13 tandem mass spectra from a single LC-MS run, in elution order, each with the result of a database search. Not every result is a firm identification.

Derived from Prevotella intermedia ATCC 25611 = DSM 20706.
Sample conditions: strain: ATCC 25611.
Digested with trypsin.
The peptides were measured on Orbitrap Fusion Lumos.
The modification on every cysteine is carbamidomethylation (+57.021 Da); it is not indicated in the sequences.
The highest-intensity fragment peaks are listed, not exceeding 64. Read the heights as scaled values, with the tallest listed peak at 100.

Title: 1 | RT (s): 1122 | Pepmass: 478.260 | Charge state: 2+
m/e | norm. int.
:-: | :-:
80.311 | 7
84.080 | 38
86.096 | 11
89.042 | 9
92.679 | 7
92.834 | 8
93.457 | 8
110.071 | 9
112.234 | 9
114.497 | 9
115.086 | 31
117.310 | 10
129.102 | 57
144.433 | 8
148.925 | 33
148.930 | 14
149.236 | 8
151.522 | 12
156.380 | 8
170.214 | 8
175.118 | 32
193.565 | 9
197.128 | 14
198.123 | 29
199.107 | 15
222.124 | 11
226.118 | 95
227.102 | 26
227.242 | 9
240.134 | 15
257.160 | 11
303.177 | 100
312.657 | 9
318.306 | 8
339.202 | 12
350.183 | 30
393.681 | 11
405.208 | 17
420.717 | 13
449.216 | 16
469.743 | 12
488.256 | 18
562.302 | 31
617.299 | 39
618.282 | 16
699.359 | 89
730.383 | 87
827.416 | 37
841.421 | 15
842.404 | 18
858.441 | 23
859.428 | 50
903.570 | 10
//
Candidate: KQHIE[+14.0157]MR, 85%; none of these, 15%
Explained intensity: 28% | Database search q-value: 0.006 | Observed mass: 954.505 Da
Peak assignments: y5+ at 699.359, immonium K-NH3 at 84.080, y6+ at 827.416, y1+ at 175.118, y4+ at 562.302, y5++ at 350.183, y6-H2O++ at 405.208, y3+ at 449.216, b2-NH3+ at 240.134, precursor-NH3++ at 469.743, immonium L/I at 86.096, b2+ at 257.160, immonium H at 110.071

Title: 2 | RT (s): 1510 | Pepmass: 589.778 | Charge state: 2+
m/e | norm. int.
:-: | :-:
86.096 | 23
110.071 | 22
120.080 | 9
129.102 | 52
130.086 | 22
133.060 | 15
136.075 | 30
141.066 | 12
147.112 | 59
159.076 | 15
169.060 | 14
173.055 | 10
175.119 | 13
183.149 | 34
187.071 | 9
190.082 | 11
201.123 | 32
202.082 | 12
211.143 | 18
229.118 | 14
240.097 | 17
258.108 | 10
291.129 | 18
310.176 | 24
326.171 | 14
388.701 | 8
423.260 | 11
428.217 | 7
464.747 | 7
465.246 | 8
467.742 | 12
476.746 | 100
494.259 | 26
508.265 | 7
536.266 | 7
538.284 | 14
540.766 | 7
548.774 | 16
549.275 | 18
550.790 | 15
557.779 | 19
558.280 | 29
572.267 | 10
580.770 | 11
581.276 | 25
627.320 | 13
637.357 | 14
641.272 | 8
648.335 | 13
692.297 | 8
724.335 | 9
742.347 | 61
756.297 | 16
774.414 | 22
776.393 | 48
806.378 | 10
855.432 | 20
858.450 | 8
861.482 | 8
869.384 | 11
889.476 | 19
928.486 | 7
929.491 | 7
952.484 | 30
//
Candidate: [+42.0106]-GSAM[+15.9949]HVDLYK, 80%; none of these, 20%
Observed mass: 1177.541 Da
Peak assignments: y1+ at 147.112, y1-H2O+ at 129.102, immonium Y at 136.075, y2+ at 310.176, immonium L/I at 86.096, y1-NH3+ at 130.086, y6+ at 774.414, immonium H at 110.071, precursor-CH4SO++ at 557.779, b3-H2O+ at 240.097, b7+ at 756.297, a2+ at 159.076, y4+ at 538.284, y5+ at 637.357, b2-H2O+ at 169.060, precursor-H2O++ at 580.770, y3+ at 423.260, b8+ at 869.384, b3+ at 258.108, b2+ at 187.071, b7-CH4SO+ at 692.297, b6+ at 641.272, int. HVDL at 465.246, y8-CH4SO+ iso1 at 929.491, y8-CH4SO+ at 928.486

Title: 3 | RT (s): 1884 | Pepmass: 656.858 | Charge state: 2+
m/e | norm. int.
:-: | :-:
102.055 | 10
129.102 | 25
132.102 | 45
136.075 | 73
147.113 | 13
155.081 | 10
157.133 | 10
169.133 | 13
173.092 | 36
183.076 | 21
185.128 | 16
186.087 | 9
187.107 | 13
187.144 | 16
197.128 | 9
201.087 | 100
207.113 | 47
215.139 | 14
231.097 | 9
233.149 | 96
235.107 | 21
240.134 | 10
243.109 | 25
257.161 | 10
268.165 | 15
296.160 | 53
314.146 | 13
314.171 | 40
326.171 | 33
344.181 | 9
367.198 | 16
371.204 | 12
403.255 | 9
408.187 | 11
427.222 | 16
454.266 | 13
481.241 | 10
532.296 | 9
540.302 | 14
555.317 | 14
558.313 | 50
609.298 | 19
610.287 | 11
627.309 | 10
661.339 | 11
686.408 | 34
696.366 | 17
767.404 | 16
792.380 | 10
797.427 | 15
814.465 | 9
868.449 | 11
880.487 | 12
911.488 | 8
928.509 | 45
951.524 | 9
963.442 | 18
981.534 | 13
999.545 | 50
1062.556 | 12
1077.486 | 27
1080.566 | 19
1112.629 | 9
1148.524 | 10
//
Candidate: EALANQKPVETI, 99%
Explained intensity: 68% | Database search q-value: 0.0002 | Observed mass: 1311.701 Da
Peak assignments: b2+ at 201.087, y2+ at 233.149, b3-H2O+ at 296.160, y5+ at 558.313, y9+ at 999.545, y8+ at 928.509, y1+ at 132.102, b3+ at 314.171, a2+ at 173.092, y6+ at 686.408, int. PVE at 326.171, int. NQ at 243.109, b2-H2O+ at 183.076, b10+ at 1080.566, b6-H2O+ at 609.298, int. AL at 185.128, b4-H2O+ at 367.198, y2-H2O+ at 215.139, y5-H2O+ at 540.302, int. PV-CO at 169.133, int. KPVE at 454.266, int. ANQ at 314.146, y9-H2O+ at 981.534, b10-H2O+ at 1062.556, int. NQK at 371.204, b6-NH3+ at 610.287, a1+ at 102.055, b6+ at 627.309, int. AL-CO at 157.133, int. QK at 257.161, b5-H2O+ at 481.241, int. PV at 197.128, y3-H2O+ at 344.181, b9+ at 951.524, int. AN at 186.087, int. ET at 231.097, y10+ at 1112.629, y7+ at 814.465, y8-NH3+ at 911.488

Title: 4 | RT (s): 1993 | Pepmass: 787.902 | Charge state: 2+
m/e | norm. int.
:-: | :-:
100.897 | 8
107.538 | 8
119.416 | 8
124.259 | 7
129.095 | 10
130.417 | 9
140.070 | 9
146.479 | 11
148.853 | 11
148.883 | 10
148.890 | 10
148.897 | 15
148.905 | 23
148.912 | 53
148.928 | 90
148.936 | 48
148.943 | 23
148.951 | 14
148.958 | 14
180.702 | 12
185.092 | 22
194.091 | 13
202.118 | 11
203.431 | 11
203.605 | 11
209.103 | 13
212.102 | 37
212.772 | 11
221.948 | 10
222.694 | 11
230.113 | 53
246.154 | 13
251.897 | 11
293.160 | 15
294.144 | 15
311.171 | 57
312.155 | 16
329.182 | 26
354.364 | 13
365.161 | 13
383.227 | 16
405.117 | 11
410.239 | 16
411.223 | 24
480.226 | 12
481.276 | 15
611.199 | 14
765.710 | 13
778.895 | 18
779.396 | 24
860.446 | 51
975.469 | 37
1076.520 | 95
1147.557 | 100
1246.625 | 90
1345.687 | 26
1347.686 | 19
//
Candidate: QTVVATDATAE[+14.0157]EVAR, 45%; QTVVATDATAEE[+14.0157]VAR, 45%; none of these, 10%
The fragments leave the site open.
Observed mass: 1573.789 Da
Peak assignments under the best match: y11+ at 1147.557, y10+ at 1076.520, y12+ at 1246.625, b3-H2O+ at 311.171, b2+ at 230.113, y8+ at 860.446, y9+ at 975.469, b2-H2O+ at 212.102, y13+ at 1345.687, b3+ at 329.182, precursor-NH3++ at 779.396, b4-NH3+ at 411.223, precursor-H2O++ at 778.895, b3-NH3+ at 312.155, b4-H2O+ at 410.239, b5-H2O+ at 481.276, y2+ at 246.154, a2+ at 202.118

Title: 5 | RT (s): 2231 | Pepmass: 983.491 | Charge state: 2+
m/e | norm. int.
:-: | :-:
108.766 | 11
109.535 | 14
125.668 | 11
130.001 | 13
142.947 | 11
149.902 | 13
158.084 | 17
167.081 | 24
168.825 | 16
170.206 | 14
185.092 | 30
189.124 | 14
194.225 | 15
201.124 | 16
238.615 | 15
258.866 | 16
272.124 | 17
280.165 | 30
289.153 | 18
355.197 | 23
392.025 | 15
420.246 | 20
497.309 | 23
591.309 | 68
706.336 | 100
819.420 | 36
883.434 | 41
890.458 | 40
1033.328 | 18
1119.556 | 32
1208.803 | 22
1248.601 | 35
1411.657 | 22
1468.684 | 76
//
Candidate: ISPSIGYETQAIN[+0.9840]GNSSVK, 98%
Explained intensity: 69% | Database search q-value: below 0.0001 | Observed mass: 1964.967 Da
Peak assignments: y7+ at 706.336, y14+ at 1468.684, y6+ at 591.309, y17++ at 883.434, y9+ at 890.458, y8+ at 819.420, y12+ at 1248.601, y11+ at 1119.556, int. SP at 185.092, b3-H2O+ at 280.165, int. SP-H2O at 167.081, int. PSIG at 355.197, y13+ at 1411.657, y4+ at 420.246, int. SPS at 272.124, b2+ at 201.124

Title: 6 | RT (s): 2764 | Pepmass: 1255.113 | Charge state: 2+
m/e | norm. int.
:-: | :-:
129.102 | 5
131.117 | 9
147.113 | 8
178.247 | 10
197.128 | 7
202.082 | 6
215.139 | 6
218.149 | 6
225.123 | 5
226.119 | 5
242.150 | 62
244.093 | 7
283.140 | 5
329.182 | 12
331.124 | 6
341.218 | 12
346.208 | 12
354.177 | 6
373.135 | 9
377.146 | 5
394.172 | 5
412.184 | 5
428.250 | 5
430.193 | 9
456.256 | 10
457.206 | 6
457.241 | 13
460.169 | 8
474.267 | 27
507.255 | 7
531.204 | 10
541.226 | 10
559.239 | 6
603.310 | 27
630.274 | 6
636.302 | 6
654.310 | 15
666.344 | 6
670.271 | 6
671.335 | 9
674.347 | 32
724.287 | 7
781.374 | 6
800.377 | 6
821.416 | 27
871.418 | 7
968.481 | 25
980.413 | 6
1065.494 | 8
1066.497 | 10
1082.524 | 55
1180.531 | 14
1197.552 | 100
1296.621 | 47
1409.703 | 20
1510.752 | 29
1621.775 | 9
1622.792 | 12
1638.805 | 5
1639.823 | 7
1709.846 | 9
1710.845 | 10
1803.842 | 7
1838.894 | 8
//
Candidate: LQVSNEEAQTLVN[+0.9840]NFFAEQQAK, 95%
Explained intensity: 83% | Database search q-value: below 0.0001 | Observed mass: 2508.211 Da
Peak assignments: y10+ at 1197.552, b2+ at 242.150, y9+ at 1082.524, y11+ at 1296.621, y6+ at 674.347, y13+ at 1510.752, y7+ at 821.416, y4+ at 474.267, y5+ at 603.310, y8+ at 968.481, y12+ at 1409.703, b6-NH3+ at 654.310, y10-NH3+ at 1180.531, y4-NH3+ at 457.241, y3+ at 346.208, y3-NH3+ at 329.182, b3+ at 341.218, y4-H2O+ at 456.256, y15+ iso1 at 1710.845, y9-NH3+ iso1 at 1066.497, int. NEE at 373.135, y14-NH3+ at 1621.775, int. VSNE at 430.193, b6+ at 671.335, y15+ at 1709.846, y1+ at 147.113, y9-NH3+ at 1065.494, int. SNEE at 460.169, y16+ at 1838.894, int. NE at 244.093, int. TL-H2O at 197.128, b8+ at 871.418, int. SN at 202.082, int. TL at 215.139, y2+ at 218.149, int. SNE at 331.124, b7+ at 800.377, int. AEQQ at 457.206, b2-NH3+ at 225.123, y1-H2O+ at 129.102, int. N[+0.9840]NF at 377.146, y14+ at 1638.805, b4+ at 428.250

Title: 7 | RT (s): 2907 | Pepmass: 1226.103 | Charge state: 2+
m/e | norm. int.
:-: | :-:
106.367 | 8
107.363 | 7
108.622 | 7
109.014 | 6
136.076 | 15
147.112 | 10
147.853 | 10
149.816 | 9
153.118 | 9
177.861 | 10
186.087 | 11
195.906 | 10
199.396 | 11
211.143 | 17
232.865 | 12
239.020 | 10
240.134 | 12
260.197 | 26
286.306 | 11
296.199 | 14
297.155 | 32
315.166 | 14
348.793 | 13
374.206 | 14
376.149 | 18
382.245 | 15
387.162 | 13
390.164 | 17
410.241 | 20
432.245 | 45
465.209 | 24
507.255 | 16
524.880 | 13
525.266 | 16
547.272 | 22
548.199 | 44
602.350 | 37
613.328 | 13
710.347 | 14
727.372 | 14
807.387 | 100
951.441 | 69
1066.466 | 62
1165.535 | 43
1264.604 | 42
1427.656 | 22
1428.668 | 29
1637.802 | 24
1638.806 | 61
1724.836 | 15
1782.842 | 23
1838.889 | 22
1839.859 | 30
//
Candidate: GIGSINAGGSPLYVVDGSP[+15.9949]FDGDIK, 75%; none of these, 25%
Observed mass: 2450.191 Da
Peak assignments: y7+ at 807.387, y9+ at 951.441, y10+ at 1066.466, y4+ at 432.245, int. P[+15.9949]FDGD at 548.199, y11+ at 1165.535, y12+ at 1264.604, b4-H2O+ at 297.155, y13+ iso1 at 1428.668, y2+ at 260.197, y15+ at 1637.802, y13+ at 1427.656, y18+ at 1838.889, y5+ at 547.272, b5-H2O+ at 410.241, int. P[+15.9949]FD at 376.149, int. PL at 211.143, b6-NH3+ at 525.266, y16+ at 1724.836, immonium Y at 136.076, b9+ at 727.372, b4+ at 315.166, int. PLY at 374.206, b9-NH3+ at 710.347, b7+ at 613.328, int. NA at 186.087, y1+ at 147.112

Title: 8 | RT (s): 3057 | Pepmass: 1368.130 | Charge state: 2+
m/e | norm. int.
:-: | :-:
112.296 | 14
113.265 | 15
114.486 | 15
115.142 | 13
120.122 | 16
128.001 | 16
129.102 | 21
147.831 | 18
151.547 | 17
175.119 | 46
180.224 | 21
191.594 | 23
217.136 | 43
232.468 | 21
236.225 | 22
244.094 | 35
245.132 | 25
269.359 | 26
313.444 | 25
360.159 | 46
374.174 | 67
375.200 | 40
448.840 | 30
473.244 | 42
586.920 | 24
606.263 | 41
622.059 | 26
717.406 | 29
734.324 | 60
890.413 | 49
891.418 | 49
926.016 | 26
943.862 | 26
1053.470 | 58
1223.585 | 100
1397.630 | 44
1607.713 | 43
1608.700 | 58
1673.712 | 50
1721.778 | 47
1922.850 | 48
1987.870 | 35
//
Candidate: IMEVYLNSIEM[+15.9949]GDGIYGVQACAER via the M+1 peak, 90%
Explained intensity: 48% | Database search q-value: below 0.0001 | Source protein: Biosynthetic peptidoglycan transglycosylase (mtgA, A0A2A6EIC0) | Observed mass: 2734.245 Da (M+1 peak)
Peak assignments: y11+ at 1223.585, b3+ at 374.174, y6+ at 734.324, y9+ at 1053.470, y8+ iso1 at 891.418, y8+ at 890.413, y1+ at 175.119, int. MEV at 360.159, a2+ at 217.136, y15-CH4SO+ at 1607.713, b4+ at 473.244, y5+ at 606.263, y3+ at 375.200, b2+ at 245.132

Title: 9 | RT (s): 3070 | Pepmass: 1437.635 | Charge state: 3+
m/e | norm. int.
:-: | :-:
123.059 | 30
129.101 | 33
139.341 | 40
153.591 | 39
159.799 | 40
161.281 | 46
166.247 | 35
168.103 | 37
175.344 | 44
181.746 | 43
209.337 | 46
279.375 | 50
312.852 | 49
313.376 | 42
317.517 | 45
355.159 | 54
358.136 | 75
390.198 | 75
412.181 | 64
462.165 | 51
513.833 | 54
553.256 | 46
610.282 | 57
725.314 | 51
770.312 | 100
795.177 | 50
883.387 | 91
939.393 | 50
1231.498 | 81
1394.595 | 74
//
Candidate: VGAN[+0.9840]DSPNSQVDNDNKYWIAQGQAMFNLSNM[+15.9949]LCGYNEK via the M+1 peak, 10%; VGANDSPNSQVDNDN[+0.9840]KYWIAQGQAMFNLSNM[+15.9949]LCGYNEK via the M+1 peak, 10%; VGANDSPN[+0.9840]SQVDNDNKYWIAQGQAMFNLSNM[+15.9949]LCGYNEK via the M+1 peak, 10%; VGANDSPNSQVDN[+0.9840]DNKYWIAQGQAMFNLSNM[+15.9949]LCGYNEK via the M+1 peak, 10%; none of these, 60%
Observed mass: 4309.883 Da (M+1 peak)
Peak assignments under the best match: y6+ at 770.312, y7+ at 883.387, y10+ at 1231.498, y3+ at 390.198, y5+ at 610.282, y4+ at 553.256, a2+ at 129.101

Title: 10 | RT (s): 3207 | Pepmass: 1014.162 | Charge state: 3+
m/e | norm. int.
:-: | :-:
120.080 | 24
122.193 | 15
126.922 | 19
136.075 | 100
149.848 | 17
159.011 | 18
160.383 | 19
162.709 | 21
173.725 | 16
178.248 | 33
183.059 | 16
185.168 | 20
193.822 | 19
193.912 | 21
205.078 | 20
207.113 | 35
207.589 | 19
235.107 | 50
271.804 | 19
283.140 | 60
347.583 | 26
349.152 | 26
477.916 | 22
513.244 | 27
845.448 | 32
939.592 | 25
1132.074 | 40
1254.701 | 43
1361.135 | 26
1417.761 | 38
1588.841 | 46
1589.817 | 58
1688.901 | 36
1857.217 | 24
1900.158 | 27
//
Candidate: YANPGQFTYYFVGN[+0.9840]YDEAALRPLIEK, 85%; none of these, 15%
Explained intensity: 51% | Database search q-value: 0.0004 | Observed mass: 3039.464 Da
Peak assignments: immonium Y at 136.075, int. ANP at 283.140, y14+ at 1589.817, b2+ at 235.107, y11+ at 1254.701, y19++ at 1132.074, y12+ at 1417.761, y15+ at 1688.901, a2+ at 207.113, b3+ at 349.152, y8+ at 939.592, immonium F at 120.080

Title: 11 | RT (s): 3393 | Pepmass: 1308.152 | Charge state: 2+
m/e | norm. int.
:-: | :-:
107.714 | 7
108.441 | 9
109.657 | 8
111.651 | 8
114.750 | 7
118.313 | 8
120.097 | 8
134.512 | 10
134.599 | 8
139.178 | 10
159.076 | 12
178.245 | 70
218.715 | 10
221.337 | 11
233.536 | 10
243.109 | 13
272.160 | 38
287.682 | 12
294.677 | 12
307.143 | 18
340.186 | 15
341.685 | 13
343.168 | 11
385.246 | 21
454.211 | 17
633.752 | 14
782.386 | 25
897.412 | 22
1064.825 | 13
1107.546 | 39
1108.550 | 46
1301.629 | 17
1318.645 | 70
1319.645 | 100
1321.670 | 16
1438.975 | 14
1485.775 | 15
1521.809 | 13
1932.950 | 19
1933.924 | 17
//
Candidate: SALIGQNPIECIPNPIDTNIFCK via the M+1 peak, 90%
Explained intensity: 55% | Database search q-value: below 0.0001 | Source protein: Glycosyl transferase (CTM53_04235, A0AAJ3RTC6) | Observed mass: 2614.289 Da (M+1 peak)
Peak assignments: y11+ iso1 at 1319.645, y11+ at 1318.645, y9+ iso1 at 1108.550, y9+ at 1107.546, b3+ at 272.160, y6+ at 782.386, y7+ at 897.412, b4+ at 385.246, y2+ at 307.143, y11-NH3+ at 1301.629, y3+ at 454.211, int. PIE at 340.186, b2+ at 159.076

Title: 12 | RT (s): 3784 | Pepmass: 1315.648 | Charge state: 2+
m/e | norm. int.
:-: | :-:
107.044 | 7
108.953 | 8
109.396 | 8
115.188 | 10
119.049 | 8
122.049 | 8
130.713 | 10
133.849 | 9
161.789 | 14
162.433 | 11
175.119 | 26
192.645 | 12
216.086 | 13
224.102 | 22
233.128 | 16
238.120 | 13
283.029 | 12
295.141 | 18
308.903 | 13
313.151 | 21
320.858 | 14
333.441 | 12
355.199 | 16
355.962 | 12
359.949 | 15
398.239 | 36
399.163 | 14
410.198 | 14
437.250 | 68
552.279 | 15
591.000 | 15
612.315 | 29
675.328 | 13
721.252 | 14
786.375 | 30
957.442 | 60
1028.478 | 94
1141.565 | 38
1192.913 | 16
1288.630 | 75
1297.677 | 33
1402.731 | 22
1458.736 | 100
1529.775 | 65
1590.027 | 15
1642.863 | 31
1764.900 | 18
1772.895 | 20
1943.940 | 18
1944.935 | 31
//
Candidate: GPSALGFGGDELAGLFIAGNSFDYVR, 99%
Explained intensity: 61% | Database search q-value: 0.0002 | Observed mass: 2629.281 Da
Peak assignments: y13+ at 1458.736, y9+ at 1028.478, y11+ at 1288.630, y3+ at 437.250, y14+ at 1529.775, y8+ at 957.442, y10+ at 1141.565, y15+ at 1642.863, y18+ iso1 at 1944.935, y6+ at 786.375, b7-H2O+ at 612.315, y1+ at 175.119, b3-H2O+ at 224.102, b4+ at 313.151, y18+ at 1943.940, b4-H2O+ at 295.141, y4+ at 552.279

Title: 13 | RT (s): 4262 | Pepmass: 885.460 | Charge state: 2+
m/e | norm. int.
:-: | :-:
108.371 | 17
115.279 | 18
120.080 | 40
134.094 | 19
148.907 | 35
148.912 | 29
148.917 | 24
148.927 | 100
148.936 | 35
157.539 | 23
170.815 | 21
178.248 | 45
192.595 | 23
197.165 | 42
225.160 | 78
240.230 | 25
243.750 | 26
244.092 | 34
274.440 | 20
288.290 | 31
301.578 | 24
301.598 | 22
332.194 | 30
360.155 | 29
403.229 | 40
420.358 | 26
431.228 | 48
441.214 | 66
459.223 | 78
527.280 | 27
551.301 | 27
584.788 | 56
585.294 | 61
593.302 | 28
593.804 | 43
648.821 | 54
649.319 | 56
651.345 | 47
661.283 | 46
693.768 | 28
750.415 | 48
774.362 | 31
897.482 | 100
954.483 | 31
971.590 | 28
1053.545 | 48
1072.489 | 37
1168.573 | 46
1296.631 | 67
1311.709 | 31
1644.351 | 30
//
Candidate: [-18.0106]-EFTVSDLVFVTFAQGK, 75%; none of these, 25%
Observed mass: 1768.905 Da
Peak assignments: y8+ at 897.482, b4+ at 459.223, b4-H2O+ at 441.214, y7+ at 750.415, a4+ at 431.228, y6+ at 651.345, b6+ at 661.283, immonium F at 120.080, y4+ at 403.229, b7+ at 774.362, y3+ at 332.194, b3+ at 360.155